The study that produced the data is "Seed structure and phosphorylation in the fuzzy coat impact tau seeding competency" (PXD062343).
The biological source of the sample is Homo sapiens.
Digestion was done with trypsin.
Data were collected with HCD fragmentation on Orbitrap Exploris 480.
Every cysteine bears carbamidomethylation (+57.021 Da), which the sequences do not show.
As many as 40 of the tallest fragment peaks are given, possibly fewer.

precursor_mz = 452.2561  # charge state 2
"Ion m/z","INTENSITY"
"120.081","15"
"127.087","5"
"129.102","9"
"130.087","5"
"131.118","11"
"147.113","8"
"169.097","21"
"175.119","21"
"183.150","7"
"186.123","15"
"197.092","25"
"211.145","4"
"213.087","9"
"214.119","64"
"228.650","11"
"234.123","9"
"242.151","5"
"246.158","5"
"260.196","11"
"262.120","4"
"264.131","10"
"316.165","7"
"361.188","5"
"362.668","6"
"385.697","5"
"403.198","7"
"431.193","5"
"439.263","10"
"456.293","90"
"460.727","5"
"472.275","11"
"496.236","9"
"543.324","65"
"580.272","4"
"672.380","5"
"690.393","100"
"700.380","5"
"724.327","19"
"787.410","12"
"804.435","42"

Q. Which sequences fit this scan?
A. VNFSPIAR [secure]

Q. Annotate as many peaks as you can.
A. 175.119 = y1, 246.158 = y2, 456.293 = y4, 228.650 = y4++, 543.324 = y5, 690.393 = y6, 804.435 = y7, 214.119 = b2, 361.188 = b3, 439.263 = y4-NH3, 672.380 = y6-H2O, 787.410 = y7-NH3, 197.092 = b2-NH3, 431.193 = b4-NH3, 186.123 = a2, 183.150 = internal PI-CO, 211.145 = internal PI, 234.123 = internal NF-CO, 262.120 = internal NF, 120.081 = immonium F

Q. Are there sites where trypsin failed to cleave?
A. No site was missed.

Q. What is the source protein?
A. Mitogen-activated protein kinase 13 (MAPK13, O15264), residues 347 to 354.

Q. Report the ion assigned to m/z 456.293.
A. m/z: 456.293 | Ion: y4 | Description: the last 4 residues (PIAR), charge 1+